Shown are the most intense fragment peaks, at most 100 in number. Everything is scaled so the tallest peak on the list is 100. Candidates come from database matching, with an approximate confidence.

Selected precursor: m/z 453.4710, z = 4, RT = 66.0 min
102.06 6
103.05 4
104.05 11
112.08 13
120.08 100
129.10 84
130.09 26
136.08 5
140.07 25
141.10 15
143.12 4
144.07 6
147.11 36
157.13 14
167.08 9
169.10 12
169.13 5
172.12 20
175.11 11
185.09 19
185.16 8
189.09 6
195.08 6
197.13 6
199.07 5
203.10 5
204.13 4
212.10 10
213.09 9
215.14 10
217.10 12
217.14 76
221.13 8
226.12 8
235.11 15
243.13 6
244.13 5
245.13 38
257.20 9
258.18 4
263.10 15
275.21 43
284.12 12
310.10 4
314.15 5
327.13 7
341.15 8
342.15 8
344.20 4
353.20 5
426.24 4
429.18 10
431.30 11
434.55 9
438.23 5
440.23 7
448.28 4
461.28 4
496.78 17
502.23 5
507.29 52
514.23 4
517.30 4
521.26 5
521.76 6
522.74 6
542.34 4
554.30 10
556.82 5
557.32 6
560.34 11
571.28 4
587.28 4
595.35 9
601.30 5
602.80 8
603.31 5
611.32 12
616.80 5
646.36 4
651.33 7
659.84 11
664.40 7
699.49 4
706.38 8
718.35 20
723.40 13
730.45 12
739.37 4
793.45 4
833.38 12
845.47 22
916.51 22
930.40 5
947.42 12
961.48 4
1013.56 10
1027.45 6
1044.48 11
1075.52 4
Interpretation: ETFDPNDFRVEADKK [confident, 99%]
Chemical formula: C79H119N21O28 | Calculated monoisotopic mass: 1809.8533 Da | Precursor mass error: +0.9 ppm | Bond coverage: 7 of 14 | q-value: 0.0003 | Protein: Chemotaxis protein (HCBAA847_0297, A0AAI8MHG5) | Position in protein: 32-46 | Neutral mass: 1809.855 Da
Peak annotations:
ion	m/z
a1	102.06
imm F	120.08
y1-H2O	129.10
y1-NH3	130.09
y1	147.11
a2	203.10
b2-H2O	213.09
y2-H2O	257.20
y2-NH3	258.18
y2	275.21
internal-DPN	327.13
y11 3+	440.23
y4	461.28
y8 2+	496.78
y9 2+	554.30
y10-NH3 2+	602.80
y10 2+	611.32
y11-NH3 2+	651.33
y11 2+	659.84
Probably co-isolated: MLVPADGIEGVKK (3+, m/z 452.92): b2 245.13, b3 344.20, y4 431.30, y5 560.34, y7 730.45, y8 845.47, y9 916.51, y10 1013.56

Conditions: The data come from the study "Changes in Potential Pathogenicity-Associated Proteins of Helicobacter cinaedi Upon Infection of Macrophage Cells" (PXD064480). Origin (species): Helicobacter cinaedi CCUG 18818 = ATCC BAA-847. Recorded for this sample: strain: ATCC BAA-847. Proteolysis was carried out with trypsin. Instrument used: Q Exactive HF.